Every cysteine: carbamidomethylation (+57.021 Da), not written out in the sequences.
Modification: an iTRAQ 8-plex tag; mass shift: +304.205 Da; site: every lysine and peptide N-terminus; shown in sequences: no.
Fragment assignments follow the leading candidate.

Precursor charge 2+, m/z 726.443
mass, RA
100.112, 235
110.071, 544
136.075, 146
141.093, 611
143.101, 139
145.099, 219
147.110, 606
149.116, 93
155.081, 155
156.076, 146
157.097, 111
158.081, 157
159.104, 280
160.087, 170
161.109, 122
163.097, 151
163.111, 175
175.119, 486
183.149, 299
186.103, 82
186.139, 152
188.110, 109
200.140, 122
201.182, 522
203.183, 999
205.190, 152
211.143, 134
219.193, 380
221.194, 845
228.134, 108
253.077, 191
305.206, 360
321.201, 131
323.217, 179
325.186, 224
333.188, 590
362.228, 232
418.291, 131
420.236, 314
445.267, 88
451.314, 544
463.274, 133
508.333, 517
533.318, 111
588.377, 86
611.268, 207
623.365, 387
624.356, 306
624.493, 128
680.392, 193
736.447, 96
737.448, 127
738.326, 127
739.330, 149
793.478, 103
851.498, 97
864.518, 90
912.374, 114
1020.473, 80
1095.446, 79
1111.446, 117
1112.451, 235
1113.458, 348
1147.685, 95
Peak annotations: y(1) +K = 451.314, y(2) +H = 588.377, b(1) +D = 420.236, b(3) +FI = 680.392, b(4) +L = 793.478, b(5) +A = 864.518, imm(H) = 110.071
Interpretation: DFILAHK (very likely, 90%)
Modifications: only the fixed ones | Formula: C54[13C]14H110N16[15N]2O16 | Backbone bonds with an ion: 5 of 6

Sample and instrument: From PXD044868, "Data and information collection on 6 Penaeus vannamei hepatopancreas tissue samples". Material from Penaeus vannamei was analysed. Sample details: material: hepatopancreas; treatment: white spot syndrome virus infection; time: 12 h post infection. Cleavage enzyme: trypsin. Source instrument: Q Exactive HF.